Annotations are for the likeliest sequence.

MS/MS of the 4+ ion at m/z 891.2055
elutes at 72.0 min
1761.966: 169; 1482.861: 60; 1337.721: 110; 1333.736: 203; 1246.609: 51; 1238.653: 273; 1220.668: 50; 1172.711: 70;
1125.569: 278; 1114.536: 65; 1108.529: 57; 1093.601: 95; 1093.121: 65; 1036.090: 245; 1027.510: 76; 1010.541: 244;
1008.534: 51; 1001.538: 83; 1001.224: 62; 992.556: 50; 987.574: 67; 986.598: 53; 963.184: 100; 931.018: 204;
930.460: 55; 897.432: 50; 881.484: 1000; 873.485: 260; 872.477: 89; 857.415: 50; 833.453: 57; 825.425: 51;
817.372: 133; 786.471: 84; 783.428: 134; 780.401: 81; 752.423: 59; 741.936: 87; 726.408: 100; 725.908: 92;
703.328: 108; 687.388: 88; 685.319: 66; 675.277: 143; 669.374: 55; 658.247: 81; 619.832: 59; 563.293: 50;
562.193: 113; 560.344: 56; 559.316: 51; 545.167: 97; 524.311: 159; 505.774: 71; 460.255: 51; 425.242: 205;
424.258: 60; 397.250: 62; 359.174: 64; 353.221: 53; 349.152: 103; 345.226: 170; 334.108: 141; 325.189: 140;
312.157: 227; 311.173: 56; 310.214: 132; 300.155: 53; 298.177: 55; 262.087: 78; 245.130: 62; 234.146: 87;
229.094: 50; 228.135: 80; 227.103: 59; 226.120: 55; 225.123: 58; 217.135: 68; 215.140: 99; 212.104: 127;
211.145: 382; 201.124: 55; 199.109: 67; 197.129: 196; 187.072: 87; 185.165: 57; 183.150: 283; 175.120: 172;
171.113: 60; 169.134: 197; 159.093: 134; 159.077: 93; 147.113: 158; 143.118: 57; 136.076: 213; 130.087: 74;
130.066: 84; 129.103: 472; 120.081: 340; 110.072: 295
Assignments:
y1	175.120
y3	345.226
y4	460.255
y5	559.316
y6	687.388
y8	873.485
y9	1010.541
y9(2+)	505.774
y10	1125.569
y10(2+)	563.293
y11	1238.653
y11(2+)	619.832
y12	1337.721
y12(2+)	669.374
y13(2+)	725.908
y14(2+)	783.428
y16	1761.966
y16(2+)	881.484
y17(2+)	931.018
y18(2+)	987.574
y19(2+)	1036.090
y20(2+)	1093.121
y27(3+)	963.184
b2	187.072
b3	334.108
b5	562.193
b6	675.277
y10-17	1108.529
y16-18(2+)	872.477
b5-17	545.167
b6-17	658.247
a2	159.077
int(LG-28)	143.118
int(VP-28)	169.134
int(LG)	171.113
int(PL-28)	183.150
int(VP)	197.129
int(PL)	211.145
int(NP)	212.104
int(NL)	228.135
int(NN)	229.094
int(M[+15.9949]N)	262.087
int(PLV)	310.214
int(PVD)	312.157
int(INP)	325.189
int(NPLV)	424.258
int(PVDL)	425.242
int(PVDLV)	524.311
Imm-H	110.072
y13(2+) isotope	726.408
Suggested sequence: DAM[+15.9949]NNLGSDSDKINPLVPVDLVIDHSVQVDVAR [99%]
Modified residues: oxidation on M3
Molecular formula: C151H249N43O54S
Cleavages seen: 21 of 32
Neutral mass: 3560.793 Da
Stretches of unproven order: D1-A2, G7-I13, P18-V19, S26-V27, V31-A32

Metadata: The sample was digested using trypsin. How were the ions fragmented? By HCD.